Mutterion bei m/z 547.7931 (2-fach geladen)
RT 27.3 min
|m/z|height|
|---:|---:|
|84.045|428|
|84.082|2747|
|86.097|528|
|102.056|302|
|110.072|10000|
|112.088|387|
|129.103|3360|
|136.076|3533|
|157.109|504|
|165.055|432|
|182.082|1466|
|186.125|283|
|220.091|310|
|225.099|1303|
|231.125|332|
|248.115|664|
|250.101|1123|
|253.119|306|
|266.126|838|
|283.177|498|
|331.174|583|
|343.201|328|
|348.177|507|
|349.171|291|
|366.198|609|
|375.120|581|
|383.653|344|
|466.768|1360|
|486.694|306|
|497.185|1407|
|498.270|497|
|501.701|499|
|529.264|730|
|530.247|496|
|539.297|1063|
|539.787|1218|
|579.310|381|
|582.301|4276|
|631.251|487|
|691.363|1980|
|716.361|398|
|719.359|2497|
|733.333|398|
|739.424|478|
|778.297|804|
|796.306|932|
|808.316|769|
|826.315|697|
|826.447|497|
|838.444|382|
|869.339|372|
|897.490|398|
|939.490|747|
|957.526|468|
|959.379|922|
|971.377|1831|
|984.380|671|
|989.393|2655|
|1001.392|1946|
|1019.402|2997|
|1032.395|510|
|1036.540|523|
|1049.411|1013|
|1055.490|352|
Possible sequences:
- HSMLKHQTL	good, 90%
Chemical formula: C47H79N15O13S
Precursor mass error: +1.3 ppm
Intensity explained: 25%
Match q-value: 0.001
Source protein: Large ribosomal subunit protein uL4m (MRPL4, Q9BYD3)
Protein's organism: Homo sapiens
Order not fixed by the main ion series: M3-K5, H6-L9
Marked peaks: H immonium (110.072), K-17 immonium (84.082), b2 (225.099), y8-18 (939.490), L/I immonium (86.097), y4 (498.270), y8 (957.526), Q-17 immonium (84.045), b6-18 (716.361), b5-18 (579.310), y3-18 (343.201)

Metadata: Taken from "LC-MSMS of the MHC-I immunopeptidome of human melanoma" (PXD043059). The origin of the sample is Homo sapiens. Conditions of this sample: extract: MHC class I immunoprecipitated peptides. The experiment did not involve protease digestion of the sample. Acquisition was done on orbitrap.